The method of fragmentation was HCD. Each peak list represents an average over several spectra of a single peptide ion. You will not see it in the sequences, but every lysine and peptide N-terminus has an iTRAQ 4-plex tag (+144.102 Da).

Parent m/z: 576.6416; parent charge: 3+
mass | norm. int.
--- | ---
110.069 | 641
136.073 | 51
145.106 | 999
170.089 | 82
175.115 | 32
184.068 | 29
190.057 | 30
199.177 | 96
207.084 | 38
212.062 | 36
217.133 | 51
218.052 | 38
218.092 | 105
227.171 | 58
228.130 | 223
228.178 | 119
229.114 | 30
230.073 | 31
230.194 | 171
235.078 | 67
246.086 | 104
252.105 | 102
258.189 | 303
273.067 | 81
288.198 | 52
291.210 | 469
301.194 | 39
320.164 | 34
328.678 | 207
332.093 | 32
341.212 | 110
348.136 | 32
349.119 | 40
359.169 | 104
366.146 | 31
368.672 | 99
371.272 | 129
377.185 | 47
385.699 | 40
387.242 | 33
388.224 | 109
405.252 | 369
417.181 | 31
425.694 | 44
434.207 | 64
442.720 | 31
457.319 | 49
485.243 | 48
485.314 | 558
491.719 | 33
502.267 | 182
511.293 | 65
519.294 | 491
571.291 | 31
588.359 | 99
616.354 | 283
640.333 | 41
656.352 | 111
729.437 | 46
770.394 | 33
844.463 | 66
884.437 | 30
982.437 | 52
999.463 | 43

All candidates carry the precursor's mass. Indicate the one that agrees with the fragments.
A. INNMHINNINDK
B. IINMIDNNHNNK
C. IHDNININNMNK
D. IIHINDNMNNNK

Candidate B: IINMIDNNHNNK. b and y ions with a match: 2 for A, 16 for B, 3 for C and 5 for D.

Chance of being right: 99%
Fragment assignments: {"110.07": "immonium H", "145.11": "whole tag", "218.09": "int(NM-CO)", "228.13": "int(IN)", "229.11": "int(ID)", "230.07": "int(DN)", "230.19": "a1", "246.09": "int(NM)", "252.11": "int(NH)", "258.19": "b1", "291.21": "y1", "320.16": "y4-NH3 2+", "328.68": "y4 2+", "359.17": "int(INM)", "366.15": "int(NNH)", "371.27": "b2", "377.19": "y5-NH3 2+", "385.70": "y5 2+", "387.24": "y2-H2O", "388.22": "y2-NH3", "405.25": "y2", "434.21": "y6-NH3 2+", "442.72": "y6 2+", "457.32": "a3", "485.31": "b3", "491.72": "y7-NH3 2+", "502.27": "y3-NH3", "519.29": "y3", "588.36": "a4", "616.35": "b4", "656.35": "y4", "729.44": "b5", "770.39": "y5", "844.46": "b6", "884.44": "y6", "982.44": "y7-NH3", "999.46": "y7"}